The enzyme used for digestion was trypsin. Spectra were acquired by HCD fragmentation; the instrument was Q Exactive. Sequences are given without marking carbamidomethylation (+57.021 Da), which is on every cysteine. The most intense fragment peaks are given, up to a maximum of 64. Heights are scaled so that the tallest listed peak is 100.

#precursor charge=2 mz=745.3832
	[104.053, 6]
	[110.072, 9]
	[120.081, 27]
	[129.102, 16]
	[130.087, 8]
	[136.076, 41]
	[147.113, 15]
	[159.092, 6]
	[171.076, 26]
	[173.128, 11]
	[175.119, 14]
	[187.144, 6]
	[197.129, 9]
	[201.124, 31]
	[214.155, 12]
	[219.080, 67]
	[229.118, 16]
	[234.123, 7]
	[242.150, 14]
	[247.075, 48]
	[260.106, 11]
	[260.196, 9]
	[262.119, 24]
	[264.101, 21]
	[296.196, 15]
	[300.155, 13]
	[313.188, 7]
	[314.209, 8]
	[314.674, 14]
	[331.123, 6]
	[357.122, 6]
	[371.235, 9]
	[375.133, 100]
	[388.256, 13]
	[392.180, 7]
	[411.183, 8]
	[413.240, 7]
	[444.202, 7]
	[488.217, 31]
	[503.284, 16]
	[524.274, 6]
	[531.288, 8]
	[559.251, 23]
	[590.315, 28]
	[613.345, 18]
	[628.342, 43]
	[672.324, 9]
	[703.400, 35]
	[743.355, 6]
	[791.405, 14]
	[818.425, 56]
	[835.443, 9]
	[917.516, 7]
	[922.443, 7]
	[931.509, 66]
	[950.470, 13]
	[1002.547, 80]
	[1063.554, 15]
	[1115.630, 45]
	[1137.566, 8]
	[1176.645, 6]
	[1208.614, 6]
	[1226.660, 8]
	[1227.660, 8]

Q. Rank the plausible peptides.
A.
- DMQLALDLSDQLK (prob. 0.99)

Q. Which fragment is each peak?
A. 104.053 immonium M | 129.102 y1-H2O | 130.087 y1-NH3 | 147.113 y1 | 173.128 LS-CO internal | 201.124 LS internal | 214.155 QL-CO internal | 219.080 a2 | 229.118 LD internal | 242.150 QL internal | 247.075 b2 | 260.106 MQ internal | 260.196 y2 | 300.155 ALD internal | 313.188 QLA internal | 331.123 SDQ internal | 357.122 b3-H2O | 375.133 b3 | 388.256 y3 | 413.240 LALD internal | 488.217 b4 | 503.284 y4 | 559.251 b5 | 590.315 y5 | 613.345 y11-H2O^2 | 703.400 y6 | 818.425 y7 | 931.509 y8 | 1002.547 y9 | 1115.630 y10 | 1226.660 y11-NH3 | 1227.660 y11-NH3 isotope

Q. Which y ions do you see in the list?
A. y1, y2, y3, y4, y5, y6, y7, y8, y9 and y10.

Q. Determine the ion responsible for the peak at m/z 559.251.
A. m/z 559.251 represents b5, namely the first 5 residues (DMQLA), charge 1+.

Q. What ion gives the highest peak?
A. It is b3 at m/z 375.133: the first 3 residues (DMQ), charge 1+.